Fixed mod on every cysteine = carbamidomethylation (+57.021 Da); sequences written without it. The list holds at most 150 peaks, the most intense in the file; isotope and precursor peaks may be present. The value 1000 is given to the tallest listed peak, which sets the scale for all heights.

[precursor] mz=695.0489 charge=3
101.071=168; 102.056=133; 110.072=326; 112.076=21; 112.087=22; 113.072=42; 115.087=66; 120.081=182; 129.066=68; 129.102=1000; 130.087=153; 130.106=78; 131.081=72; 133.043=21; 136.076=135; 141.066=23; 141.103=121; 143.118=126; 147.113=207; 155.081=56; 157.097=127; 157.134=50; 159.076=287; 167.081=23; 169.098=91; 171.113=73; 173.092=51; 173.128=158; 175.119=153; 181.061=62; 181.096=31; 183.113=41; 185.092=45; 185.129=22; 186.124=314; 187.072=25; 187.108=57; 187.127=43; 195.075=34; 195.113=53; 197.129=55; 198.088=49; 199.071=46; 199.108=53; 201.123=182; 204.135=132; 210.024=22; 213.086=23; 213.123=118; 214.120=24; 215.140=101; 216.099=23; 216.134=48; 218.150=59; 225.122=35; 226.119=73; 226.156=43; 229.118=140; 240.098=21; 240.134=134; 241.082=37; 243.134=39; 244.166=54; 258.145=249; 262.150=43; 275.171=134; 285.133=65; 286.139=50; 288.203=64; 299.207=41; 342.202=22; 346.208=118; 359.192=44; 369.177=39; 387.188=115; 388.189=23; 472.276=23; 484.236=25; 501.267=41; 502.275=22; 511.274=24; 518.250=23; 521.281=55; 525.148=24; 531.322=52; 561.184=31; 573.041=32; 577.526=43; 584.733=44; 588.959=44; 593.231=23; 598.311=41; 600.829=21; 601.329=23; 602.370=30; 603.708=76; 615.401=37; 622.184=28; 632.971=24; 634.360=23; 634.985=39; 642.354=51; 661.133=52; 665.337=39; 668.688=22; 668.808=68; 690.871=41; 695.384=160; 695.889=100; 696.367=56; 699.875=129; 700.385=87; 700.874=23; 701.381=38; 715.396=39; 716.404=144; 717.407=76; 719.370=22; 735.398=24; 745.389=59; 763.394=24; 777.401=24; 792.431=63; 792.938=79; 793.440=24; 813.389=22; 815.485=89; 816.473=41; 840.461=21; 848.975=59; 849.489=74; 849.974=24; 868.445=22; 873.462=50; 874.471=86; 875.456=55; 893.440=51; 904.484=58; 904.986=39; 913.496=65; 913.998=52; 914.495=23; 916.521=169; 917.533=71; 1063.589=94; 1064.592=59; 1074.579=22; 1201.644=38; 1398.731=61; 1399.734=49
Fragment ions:
204.135: y2
131.081: y3 2+
531.322: y6
602.370: y7
716.404: y8
815.485: y9
916.521: y10
1063.589: y11
600.829: y12 2+
1398.731: y14
699.875: y14 2+
792.431: y16 2+
848.975: y17 2+
913.496: y18 2+
159.076: b2
258.145: b3
387.188: b4
186.124: y2-H2O
187.108: y2-NH3
642.354: y13-H2O 2+
690.871: y14-H2O 2+
840.461: y17-NH3 2+
904.484: y18-H2O 2+
141.066: b2-H2O
240.134: b3-H2O
369.177: b4-H2O
359.192: a4
286.139: int(GVE)
299.207: int(LGK)
342.202: int(VEL)
102.056: immonium E
110.072: immonium H
120.081: immonium F
187.127: y2-H2O M+1
388.189: b4 M+1
601.329: y12 2+ M+1
717.407: y8 M+1
792.938: y16 2+ M+1
793.440: y16 2+ M+2
904.986: y18-H2O 2+ M+1
913.998: y18 2+ M+1
914.495: y18 2+ M+2
1064.592: y11 M+1
1399.734: y14 M+1
Proposed sequence: TGVELGKPTHFTVNAKAAGKG - 0.99
Mods: none; Formula: C92H151N27O28; Intensity explained: 35%; Protein: Filamin-A (FLNA, P21333); Location: 885-905; Neutral mass: 2082.125 Da; Residues whose order the peaks leave open: T1-G2, G6-K7, P8-T9, K16-A18, K20-G21

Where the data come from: The sample derives from Homo sapiens. Fragmentation was done with HCD.